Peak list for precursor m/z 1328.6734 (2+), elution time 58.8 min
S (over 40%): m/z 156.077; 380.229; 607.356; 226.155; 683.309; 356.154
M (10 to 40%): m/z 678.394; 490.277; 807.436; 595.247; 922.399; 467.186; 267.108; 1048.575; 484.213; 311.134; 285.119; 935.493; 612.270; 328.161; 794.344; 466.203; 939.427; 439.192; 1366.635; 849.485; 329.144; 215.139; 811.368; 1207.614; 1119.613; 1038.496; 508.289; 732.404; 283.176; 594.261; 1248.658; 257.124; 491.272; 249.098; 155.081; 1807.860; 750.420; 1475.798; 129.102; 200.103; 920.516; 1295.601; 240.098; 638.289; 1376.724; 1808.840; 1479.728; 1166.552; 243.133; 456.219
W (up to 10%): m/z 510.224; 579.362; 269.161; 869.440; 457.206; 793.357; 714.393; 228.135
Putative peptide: ELPGPKQVAEQLAEQVQQAQQAEH
How sure: 99%
Formula: C113H182N34O40; Precursor mass error: +2.6 ppm; Backbone bonds with an ion: 17 of 23; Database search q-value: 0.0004; Measured neutral mass: 2655.332 Da; Cleavage: one end was not made by the enzyme; Stretches of unproven order: E1-L2, P3-Q7, E10-Q11
Fragment matches:
156.08  y_1+
380.23  int PGPK
607.36  int PGPKQV
226.16  int PK
683.31  y_6+
356.15  y_3+
595.25  y_5-NH3+
922.40  y_8-NH3+
467.19  y_4-NH3+
267.11  y_2-H2O+
484.21  y_4+
311.13  int AEQ-H2O
285.12  y_2+
612.27  y_5+
328.16  int QQA
794.34  y_7-NH3+
466.20  y_4-H2O+
939.43  y_8+
1366.64  y_12+
849.49  b_8+
329.14  int AEQ
215.14  a_2+
811.37  y_7+
1207.61  y_22++
1038.50  y_9+
508.29  int PGPKQ
732.40  b_7-H2O+
283.18  int GPK
594.26  y_5-H2O+
257.12  int QQ
155.08  int PG
1807.86  y_16+
750.42  b_7+
200.10  int QA
920.52  b_9+
1295.60  y_11+
1479.73  y_13+
1166.55  y_10+
243.13  b_2+
456.22  int QQAQ
457.21  int QQAE
793.36  y_7-H2O+
228.14  int QV

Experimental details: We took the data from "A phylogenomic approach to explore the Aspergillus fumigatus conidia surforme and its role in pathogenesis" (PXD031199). Experimental condition: material: conidial surface peptides (trypsin shaving); medium: potato dextrose agar. Digestion enzyme: trypsin. Note that the instrument was Q Exactive HF.